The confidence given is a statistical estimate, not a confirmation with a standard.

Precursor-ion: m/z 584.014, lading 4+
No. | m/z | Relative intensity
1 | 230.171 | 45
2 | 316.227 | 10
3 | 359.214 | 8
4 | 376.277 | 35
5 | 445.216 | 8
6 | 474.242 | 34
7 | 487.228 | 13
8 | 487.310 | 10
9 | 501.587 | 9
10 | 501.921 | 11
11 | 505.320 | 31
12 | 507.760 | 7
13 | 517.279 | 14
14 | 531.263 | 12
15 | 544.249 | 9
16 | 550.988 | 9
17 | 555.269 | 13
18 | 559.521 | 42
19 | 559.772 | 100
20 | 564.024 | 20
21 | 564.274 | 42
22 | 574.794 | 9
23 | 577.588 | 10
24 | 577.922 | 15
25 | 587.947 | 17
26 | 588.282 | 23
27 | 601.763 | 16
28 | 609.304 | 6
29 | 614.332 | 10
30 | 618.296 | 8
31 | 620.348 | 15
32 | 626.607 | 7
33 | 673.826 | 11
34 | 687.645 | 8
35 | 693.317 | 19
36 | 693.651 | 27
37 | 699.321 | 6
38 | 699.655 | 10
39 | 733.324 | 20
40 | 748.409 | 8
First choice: (+229.16)-EDGSDRES(+79.97)DREQDEK(+229.16) (0.99)
Modified residues: a TMT 6/10/11-plex tag on the N-terminus, phosphorylation on S8 and a TMT 6/10/11-plex tag on K15
Formula: C83[13C]8H148N25[15N]2O42P
Calculated monoisotopic mass: 2332.0222 Da
Intensity explained: 61%
Bond coverage: 12 of 14
Source protein: Translocation protein SEC63 homolog (Sec63, Q8VHE0)
Interpreted peaks: 230.171: intact tag, 359.214: b1, 376.277: y1, 445.216: b6^2, 474.242: b2, 487.310: y2-H2O, 505.320: y2, 517.279: y6^2, 531.263: b3, 544.249: b8-H3PO4^2, 559.521: parent-H3PO4^4, 559.772: parent-H3PO4^4 13C, 574.794: y7^2, 601.763: b9-H3PO4^2, 609.304: y8-H3PO4^2, 618.296: b4, 620.348: y3, 673.826: y9-H3PO4^2, 733.324: b5, 748.409: y4

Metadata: Source species: Mus musculus.